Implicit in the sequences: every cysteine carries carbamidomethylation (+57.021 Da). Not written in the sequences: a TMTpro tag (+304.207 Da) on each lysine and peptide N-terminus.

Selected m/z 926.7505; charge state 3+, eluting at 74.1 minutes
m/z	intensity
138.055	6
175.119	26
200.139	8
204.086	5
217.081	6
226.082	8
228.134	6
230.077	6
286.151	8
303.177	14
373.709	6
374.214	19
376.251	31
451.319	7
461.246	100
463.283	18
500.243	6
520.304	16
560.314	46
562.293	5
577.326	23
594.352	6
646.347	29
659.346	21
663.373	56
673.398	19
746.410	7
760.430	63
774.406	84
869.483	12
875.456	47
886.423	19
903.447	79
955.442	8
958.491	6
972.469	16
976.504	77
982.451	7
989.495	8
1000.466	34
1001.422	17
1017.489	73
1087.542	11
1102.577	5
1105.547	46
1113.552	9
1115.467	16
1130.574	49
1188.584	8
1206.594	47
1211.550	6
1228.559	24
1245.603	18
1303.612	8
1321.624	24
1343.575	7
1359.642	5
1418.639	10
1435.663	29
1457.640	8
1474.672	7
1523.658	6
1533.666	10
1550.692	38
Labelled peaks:
- 175.119: y1 +R
- 303.177: y2 +Q
- 374.214: y3 +A
- 461.246: y4 +S
- 560.314: y5 +V
- 673.398: y6 +L
- 760.430: y7 +S
- 875.456: y8 +D
- 976.504: y9 +T
- 1105.547: y10 +E
- 1206.594: y11 +T
- 1321.624: y12 +D
- 1435.663: y13 +N
- 1550.692: y14 +D
- 376.251: b1 +A
- 463.283: b2 +S
- 520.304: b3 +G
- 577.326: b4 +G
- 1001.422: b7 +S(+79.97)QE
- 1115.467: b8 +N
- 1228.559: b9 +L
- 1343.575: b10 +D
- 286.151: y2-17
- 958.491: y9-18
- 1087.542: y10-18
- 1188.584: y11-18
- 1303.612: y12-18
- 1418.639: y13-17
- 1533.666: y14-17
- 646.347: b5-98
- 774.406: b6-98
- 903.447: b7-98
- 1017.489: b8-98
- 1130.574: b9-98
- 1245.603: b10-98
- 1359.642: b11-98
- 1474.672: b12-98
- 200.139: int NL-28
- 217.081: int DT
- 228.134: int NL
- 230.077: int DN
Putative peptide: ASGGS(+79.97)QENLDNDTETDSLVSAQR
Reliability: 99%
Other candidates: none found
PTMs: phosphorylation on S5
Theoretical neutral mass: 2777.2313 Da
Mass error: -0.6 ppm
Matched intensity: 81%
Cleavages seen: 20 of 22
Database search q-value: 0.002
Taxon: Rattus norvegicus
Neutral mass: 2777.230 Da
Termini: one end was not made by the enzyme

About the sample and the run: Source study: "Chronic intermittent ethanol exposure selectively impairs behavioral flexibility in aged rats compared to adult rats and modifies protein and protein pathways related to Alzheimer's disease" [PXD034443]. Origin (species): Rattus norvegicus. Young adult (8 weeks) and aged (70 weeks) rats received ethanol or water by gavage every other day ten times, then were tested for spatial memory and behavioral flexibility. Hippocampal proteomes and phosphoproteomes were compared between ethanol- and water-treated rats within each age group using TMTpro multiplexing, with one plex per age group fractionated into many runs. Conditions of this sample: material: hippocampus; time: young adult (8 weeks old at start); extract: phosphopeptide enrichment; tmt mix: ethanol gavage and water gavage rats; fraction: 3. enzyme=trypsin. Mass spectrometer: Q Exactive HF.